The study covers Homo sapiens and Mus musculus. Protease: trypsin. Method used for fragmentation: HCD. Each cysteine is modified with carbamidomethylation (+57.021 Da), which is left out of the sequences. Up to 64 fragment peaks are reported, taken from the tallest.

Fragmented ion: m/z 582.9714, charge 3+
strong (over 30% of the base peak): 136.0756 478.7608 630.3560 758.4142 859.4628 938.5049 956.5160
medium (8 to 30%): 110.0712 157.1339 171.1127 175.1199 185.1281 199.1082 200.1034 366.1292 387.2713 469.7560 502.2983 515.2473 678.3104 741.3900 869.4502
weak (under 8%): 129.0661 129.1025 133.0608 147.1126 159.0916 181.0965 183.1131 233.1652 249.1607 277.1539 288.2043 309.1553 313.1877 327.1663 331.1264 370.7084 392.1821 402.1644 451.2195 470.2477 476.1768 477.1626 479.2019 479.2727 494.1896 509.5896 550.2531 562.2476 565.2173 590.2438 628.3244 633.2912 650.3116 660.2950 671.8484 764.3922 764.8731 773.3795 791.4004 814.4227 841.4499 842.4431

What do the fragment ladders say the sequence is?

Since the precursor at m/z 582.9714 has charge 3+, its neutral mass is 1745.892 Da.

y-ion ladder, read starting at the C-terminus, from H2O plus a proton (19.018):
y1 175.1199: +156.1021 = R
y2 288.2043: +113.0844 = L/I
y3 387.2713: +99.0670 = V
y4 502.2983: +115.0270 = D
y5 630.3560: +128.0577 = Q
y6 758.4142: +128.0582 = Q
y7 859.4628: +101.0486 = T
y8 956.5160: +97.0532 = P
From the last y ion up to MH+: 790.38 = an open gap

b series, read from the N-terminus, starting from a proton (1.007):
b2 185.1281: +184.1208 = a gap (could be A + L/I, in either order)
b3 313.1877: +128.0596 = Q
b5 515.2473: +202.0596 = a gap (could be A + M, or D + S, in either order)
b6 678.3104: +163.0631 = Y
b7 791.4004: +113.0900 = L/I

Combined: [184.1208 Da]Q[202.0596 Da]YLPTQQDVLR. These steps give only the mass of each gap. Any L could be I.

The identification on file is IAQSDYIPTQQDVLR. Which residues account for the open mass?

- IA: calculated 184.121, observed 184.1208
- SD: calculated 202.059, observed 202.0596
The peptide's calculated mass is 1745.895 Da.

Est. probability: 99%
Peaks accounted for:
175.1199	y1
288.2043	y2
387.2713	y3
502.2983	y4
630.3560	y5
758.4142	y6
859.4628	y7
956.5160	y8
478.7608	y8²⁺
185.1281	b2
313.1877	b3
515.2473	b5
678.3104	b6
791.4004	b7
741.3900	y6-NH3
370.7084	y6-H2O²⁺
841.4499	y7-H2O
842.4431	y7-NH3
938.5049	y8-H2O
469.7560	y8-H2O²⁺
470.2477	y8-NH3²⁺
660.2950	b6-H2O
773.3795	b7-H2O
157.1339	a2
650.3116	a6
171.1127	PT-CO internal
181.0965	PT-H2O internal
199.1082	PT internal
200.1034	AQ internal
249.1607	YI-CO internal
277.1539	YI internal
309.1553	PTQ-H2O internal
327.1663	PTQ internal
331.1264	QSD internal
366.1292	SDY internal
392.1821	DYI internal
402.1644	AQSD internal
494.1896	QSDY internal
136.0756	Y immonium